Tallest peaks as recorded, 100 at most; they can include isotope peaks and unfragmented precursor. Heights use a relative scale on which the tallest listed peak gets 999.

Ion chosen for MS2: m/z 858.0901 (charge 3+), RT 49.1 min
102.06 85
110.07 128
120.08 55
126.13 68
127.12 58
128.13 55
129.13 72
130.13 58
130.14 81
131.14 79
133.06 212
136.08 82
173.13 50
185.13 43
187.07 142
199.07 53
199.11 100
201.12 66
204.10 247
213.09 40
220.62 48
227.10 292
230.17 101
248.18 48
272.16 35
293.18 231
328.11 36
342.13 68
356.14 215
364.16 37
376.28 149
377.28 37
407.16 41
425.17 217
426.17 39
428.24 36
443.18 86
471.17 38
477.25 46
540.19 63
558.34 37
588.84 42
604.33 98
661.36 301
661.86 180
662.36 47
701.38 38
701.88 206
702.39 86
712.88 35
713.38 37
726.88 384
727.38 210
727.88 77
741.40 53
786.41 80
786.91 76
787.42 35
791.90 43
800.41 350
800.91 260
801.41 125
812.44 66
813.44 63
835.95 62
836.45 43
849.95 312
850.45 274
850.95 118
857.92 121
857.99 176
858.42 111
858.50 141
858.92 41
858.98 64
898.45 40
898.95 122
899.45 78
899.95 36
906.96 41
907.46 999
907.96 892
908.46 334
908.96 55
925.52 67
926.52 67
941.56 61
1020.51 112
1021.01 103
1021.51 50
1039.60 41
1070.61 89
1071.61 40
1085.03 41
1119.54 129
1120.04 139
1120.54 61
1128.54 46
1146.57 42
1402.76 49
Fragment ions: 907.46 b14++, 907.96 b14++ isotope, 726.88 b11++, 800.41 b12++, 908.46 b14++ 2nd isotope, 849.95 b13++, 661.36 b10++, 227.10 int. PE, 850.45 b13++ isotope, 800.91 b12++ isotope, 204.10 y2, 356.14 int. PEE, 133.06 y1, 727.38 b11++ isotope, 661.86 b10++ isotope, 187.07 y2-NH3, 1120.04 b18-H2O++ isotope, 1119.54 b18-H2O++, 110.07 imm H, 801.41 b12++ 2nd isotope, 898.95 b14-NH3++, 850.95 b13++ 2nd isotope, 1020.51 b16++, 1021.01 b16++ isotope, 230.17 cleaved tag, 199.11 int. PE-CO, 604.33 b9++, 1070.61 b8, 443.18 int. PEES, 102.06 imm E, 130.14 reporter ion, 131.14 reporter ion, 899.45 b14-NH3++ isotope, 727.88 b11++ 2nd isotope, 129.13 reporter ion, 126.13 reporter ion, 342.13 int. DPE, 201.12 int. SL, 1120.54 b18-H2O++ 2nd isotope, 941.56 b7, 130.13 reporter ion, 127.12 reporter ion, 908.96 b14++ 3rd isotope, 128.13 reporter ion, 120.08 imm F, 173.13 int. SL-CO, 1021.51 b16++ 2nd isotope, 662.36 b10++ 2nd isotope, 1128.54 b18++, 791.90 b12-NH3++, 185.13 int. LA, 1085.03 b17++, 213.09 int. DP, 898.45 b14-H2O++, 1071.61 b8 isotope, 471.17 int. DPEE, 558.34 b3, 899.95 b14-NH3++ 2nd isotope, 272.16 int. SLA
Candidate: (tmt)-TLNINGVEHNMFVDPEESLAN (99%)
Mass error: +0.3 ppm
Share of listed intensity explained: 74%
Bonds covered: 14 of 20
Neutral mass: 2571.248 Da

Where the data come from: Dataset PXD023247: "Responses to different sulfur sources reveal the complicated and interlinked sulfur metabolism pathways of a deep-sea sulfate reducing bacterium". Derived from Oceanidesulfovibrio marinus. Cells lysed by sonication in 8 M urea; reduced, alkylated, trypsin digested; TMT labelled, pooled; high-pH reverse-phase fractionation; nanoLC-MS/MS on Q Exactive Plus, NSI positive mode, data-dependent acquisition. Sample conditions: run type: fraction series; strain: CS1; material: cells. The protease here was trypsin. MS/MS on Q Exactive Plus, fragmentation by HCD.